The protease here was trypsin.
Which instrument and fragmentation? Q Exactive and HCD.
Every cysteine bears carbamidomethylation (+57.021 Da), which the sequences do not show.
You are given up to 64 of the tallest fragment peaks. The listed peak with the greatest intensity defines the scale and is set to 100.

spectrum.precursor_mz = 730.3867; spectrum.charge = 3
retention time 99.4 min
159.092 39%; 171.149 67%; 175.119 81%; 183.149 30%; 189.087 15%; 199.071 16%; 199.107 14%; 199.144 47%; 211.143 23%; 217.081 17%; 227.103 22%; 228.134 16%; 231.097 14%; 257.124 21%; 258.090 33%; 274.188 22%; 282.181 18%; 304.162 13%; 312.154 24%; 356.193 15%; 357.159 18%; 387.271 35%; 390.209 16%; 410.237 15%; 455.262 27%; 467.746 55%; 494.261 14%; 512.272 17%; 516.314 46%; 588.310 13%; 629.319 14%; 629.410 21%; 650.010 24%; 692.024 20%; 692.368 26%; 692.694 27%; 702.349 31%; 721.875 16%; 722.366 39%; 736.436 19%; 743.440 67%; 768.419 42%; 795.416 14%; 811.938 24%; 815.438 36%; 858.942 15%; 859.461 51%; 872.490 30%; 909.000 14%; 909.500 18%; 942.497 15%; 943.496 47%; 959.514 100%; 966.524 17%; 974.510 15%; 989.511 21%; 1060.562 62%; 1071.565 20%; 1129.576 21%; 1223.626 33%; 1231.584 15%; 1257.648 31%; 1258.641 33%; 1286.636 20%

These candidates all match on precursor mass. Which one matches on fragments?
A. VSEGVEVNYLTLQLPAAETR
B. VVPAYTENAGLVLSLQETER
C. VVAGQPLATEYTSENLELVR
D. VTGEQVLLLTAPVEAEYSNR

It's C: VVAGQPLATEYTSENLELVR.

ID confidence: 99%
Fragment matches: y1 at 175.119; y2 at 274.188; y3 at 387.271; y4 at 516.314; y6 at 743.440; y7 at 872.490; y8 at 959.514; y9 at 1060.562; y10 at 1223.626; b2 at 199.144; b5 at 455.262; b8 at 736.436; b10 at 966.524; y8-NH3 at 942.497; y15-H2O++ at 858.942; a2 at 171.149; PL-CO internal at 183.149; TS internal at 189.087; SE-H2O internal at 199.071; PL internal at 211.143; SE internal at 217.081; NL internal at 228.134; TE internal at 231.097; AGQ internal at 257.124; PLA internal at 282.181; VAGQ internal at 356.193; QPLA internal at 410.237; PLATE internal at 512.272